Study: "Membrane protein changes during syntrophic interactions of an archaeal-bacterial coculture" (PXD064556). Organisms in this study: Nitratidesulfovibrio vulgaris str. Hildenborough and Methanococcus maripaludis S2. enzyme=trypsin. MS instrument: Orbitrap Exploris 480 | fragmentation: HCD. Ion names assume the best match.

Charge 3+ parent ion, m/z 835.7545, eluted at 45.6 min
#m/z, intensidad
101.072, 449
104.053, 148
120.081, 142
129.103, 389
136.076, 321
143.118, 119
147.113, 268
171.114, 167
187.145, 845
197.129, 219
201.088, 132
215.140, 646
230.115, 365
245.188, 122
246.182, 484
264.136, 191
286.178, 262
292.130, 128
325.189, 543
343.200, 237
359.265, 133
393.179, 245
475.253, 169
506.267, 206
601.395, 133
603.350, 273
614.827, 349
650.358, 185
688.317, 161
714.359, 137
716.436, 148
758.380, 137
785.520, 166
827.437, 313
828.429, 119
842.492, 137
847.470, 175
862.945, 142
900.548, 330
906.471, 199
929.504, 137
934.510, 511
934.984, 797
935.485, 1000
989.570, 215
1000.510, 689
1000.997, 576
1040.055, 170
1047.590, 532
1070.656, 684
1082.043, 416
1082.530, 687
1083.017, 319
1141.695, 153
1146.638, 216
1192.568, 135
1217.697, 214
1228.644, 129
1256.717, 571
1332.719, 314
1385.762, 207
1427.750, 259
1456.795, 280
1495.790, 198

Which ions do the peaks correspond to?
y18(2+) M+1 (935.485), a2 (187.145), y18(2+) (934.984), y19(2+) (1000.510), b2 (215.140), b3-H2O (325.189), y9 (1047.590), y8 (934.510), y2 (246.182), imm Q (101.072), y20(2+) (1082.043), y1-H2O (129.103), internal-TQ (230.115), imm Y (136.076), y12 (1332.719), y15(2+) (827.437), y5 (603.350), y1 (147.113), internal-TQY (393.179), b3 (343.200), b2-H2O (197.129), y11 (1217.697), b4 (506.267), y17(2+) (906.471), y13 (1495.790), internal-QY-CO (264.136), y7 (847.470), y4 (475.253), internal-AV (171.114), y6 (716.436), imm M (104.053), y16(2+) (862.945), internal-QY (292.130), internal-AV-CO (143.118)

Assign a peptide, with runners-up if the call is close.
ITQYMGSASAYDAVLSMIKNDVK
Confidence in the match: 0.99
Probably mixed in: TLAENAGLDAIEILVK, charge 2, m/z 835.48; its peaks: b3 (286.178), y3 (359.265), y5 (601.395), y7 (785.520), y8 (900.548), y10 (1070.656), y11 (1141.695)